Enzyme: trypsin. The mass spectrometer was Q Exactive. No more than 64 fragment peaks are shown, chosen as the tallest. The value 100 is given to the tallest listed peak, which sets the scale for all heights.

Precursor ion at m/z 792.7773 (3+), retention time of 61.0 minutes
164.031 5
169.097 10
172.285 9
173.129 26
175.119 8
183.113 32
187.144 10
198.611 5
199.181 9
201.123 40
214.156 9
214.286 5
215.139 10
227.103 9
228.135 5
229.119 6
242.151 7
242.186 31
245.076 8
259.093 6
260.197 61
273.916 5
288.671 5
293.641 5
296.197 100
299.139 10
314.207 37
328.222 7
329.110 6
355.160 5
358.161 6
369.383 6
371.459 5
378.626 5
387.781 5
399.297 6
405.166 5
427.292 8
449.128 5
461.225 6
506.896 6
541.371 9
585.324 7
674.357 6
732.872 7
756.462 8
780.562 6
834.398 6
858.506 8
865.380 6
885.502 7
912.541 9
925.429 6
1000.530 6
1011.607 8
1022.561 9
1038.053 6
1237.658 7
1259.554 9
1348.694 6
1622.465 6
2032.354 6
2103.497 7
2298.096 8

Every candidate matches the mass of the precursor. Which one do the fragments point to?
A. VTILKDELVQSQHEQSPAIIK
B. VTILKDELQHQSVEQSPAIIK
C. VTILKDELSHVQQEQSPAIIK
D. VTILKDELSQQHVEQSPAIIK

A. Matching the b and y ions to the spectrum gives 12 for A, 9 for B, 9 for C and 9 for D.

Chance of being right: 99%
Fragment annotation:
- 169.10: PA internal
- 173.13: a2
- 183.11: b2-18
- 187.14: y3^2
- 201.12: b2
- 215.14: TI internal
- 228.14: VQ internal
- 242.19: y2-18
- 245.08: DE internal
- 260.20: y2
- 296.20: b3-18
- 314.21: b3
- 328.22: TIL internal
- 358.16: DEL internal
- 399.30: a4
- 427.29: b4
- 541.37: y5
- 674.36: y12-18^2
- 756.46: y7
- 885.50: y8
- 912.54: b8
- 1011.61: b9
- 1022.56: y9
- 1237.66: y11
- 1348.69: y12-17